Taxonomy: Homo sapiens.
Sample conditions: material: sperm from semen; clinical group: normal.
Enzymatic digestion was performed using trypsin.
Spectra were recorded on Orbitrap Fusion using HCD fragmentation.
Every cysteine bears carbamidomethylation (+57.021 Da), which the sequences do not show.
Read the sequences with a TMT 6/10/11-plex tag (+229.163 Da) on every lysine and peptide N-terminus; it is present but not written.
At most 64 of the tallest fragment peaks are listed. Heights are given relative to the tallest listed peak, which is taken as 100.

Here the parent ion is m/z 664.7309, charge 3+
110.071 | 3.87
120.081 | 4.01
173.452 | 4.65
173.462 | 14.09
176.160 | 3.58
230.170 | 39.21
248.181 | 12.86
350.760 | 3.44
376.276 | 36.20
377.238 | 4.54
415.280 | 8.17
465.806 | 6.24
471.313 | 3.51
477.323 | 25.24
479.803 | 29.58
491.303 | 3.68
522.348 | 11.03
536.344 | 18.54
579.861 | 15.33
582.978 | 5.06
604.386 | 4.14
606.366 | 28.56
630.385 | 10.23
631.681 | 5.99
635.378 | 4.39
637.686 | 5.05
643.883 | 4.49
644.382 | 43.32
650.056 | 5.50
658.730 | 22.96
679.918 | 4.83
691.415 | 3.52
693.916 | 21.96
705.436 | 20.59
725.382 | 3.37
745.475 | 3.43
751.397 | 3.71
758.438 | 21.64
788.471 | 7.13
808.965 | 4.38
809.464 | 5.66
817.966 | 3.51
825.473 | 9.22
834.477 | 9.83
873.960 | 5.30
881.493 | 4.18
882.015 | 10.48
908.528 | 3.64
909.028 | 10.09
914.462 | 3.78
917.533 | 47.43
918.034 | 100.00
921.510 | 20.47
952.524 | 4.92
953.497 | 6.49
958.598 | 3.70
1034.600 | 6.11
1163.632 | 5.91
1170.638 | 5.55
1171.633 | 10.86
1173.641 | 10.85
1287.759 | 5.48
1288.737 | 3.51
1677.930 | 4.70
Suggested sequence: LKEELSEVETK [almost certain, 99%]
PTMs: only the fixed ones; Formula: C80[13C]12H157N16[15N]3O28; Theoretical neutral mass: 1991.1759 Da; Precursor error: -2.5 ppm; Intensity explained: 52%; Cleavages seen: 10 of 10; Protein: Early endosome antigen 1 (EEA1, Q15075); Position in protein: 377-387; Protein's organism: Homo sapiens; Neutral mass: 1991.171 Da; Stretches of unproven order: none
Ion assignments: b7^2 (644.382) | intact tag (230.170) | y1 (376.276) | b4^2 (479.803) | y3 (606.366) | y2 (477.323) | p-18^3 (658.730) | b8^2 (693.916) | b9^2 (758.438) | y4 (705.436) | y6 (921.510) | b5^2 (536.344) | b6^2 (579.861) | y5 (834.477) | y10^2 (825.473) | b3^2 (415.280) | y7 (1034.600) | y8 (1163.632) | b10^2 13C (809.464) | b7 (1287.759) | b7-18^2 (635.378) | b10^2 (808.965) | b4 (958.598) | b2^2 (350.760)